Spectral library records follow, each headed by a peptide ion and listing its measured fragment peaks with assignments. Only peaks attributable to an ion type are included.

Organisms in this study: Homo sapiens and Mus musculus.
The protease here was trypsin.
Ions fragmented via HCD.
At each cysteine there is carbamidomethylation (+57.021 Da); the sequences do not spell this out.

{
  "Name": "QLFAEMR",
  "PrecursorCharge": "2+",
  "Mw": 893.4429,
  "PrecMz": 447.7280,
  "mzs": [120.081,158.092,175.119,191.117,201.086,214.155,219.113,224.139,225.123,242.150,289.133,306.159,327.157,348.156,371.207,372.192,417.187,418.179,435.201,438.723,442.244,488.230,489.211,506.239,571.286,636.282,653.307,766.392],
  "intensities": [88,5,14,8,2,30,6,22,4,6,6,40,5,3,3,8,2,2,27,49,2,2,1,57,6,4,100,11],
  "label": ["immonium F","y1-NH3","y1","internal-FA-CO","internal-AE","a2","internal-FA","b2-H2O","b2-NH3","b2","y2-NH3","y2","y5 2+","internal-FAE","b3-H2O","b3-NH3","y3-H2O","y3-NH3","y3","p-H2O 2+","b4-H2O","y4-H2O","y4-NH3","y4","b5-H2O","y5-NH3","y5","y6"]
}
Confidence: secure

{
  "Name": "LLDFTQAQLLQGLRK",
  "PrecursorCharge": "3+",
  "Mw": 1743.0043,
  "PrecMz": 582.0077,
  "mzs": [120.080,129.102,130.087,147.112,199.180,227.175,473.321,601.380,628.375,701.909,759.424,799.447,955.600,1026.636],
  "intensities": [100,58,15,29,52,16,12,12,19,14,34,40,23,24],
  "label": ["immonium F","y1-H2O","y1-NH3","y1","a2","b2","y4","y5","y11 2+","y12 2+","y13 2+","b14 2+","y8","y9"]
}
Confidence: probable
Alternatives: LLDFTQAQILQGLRK, outside chance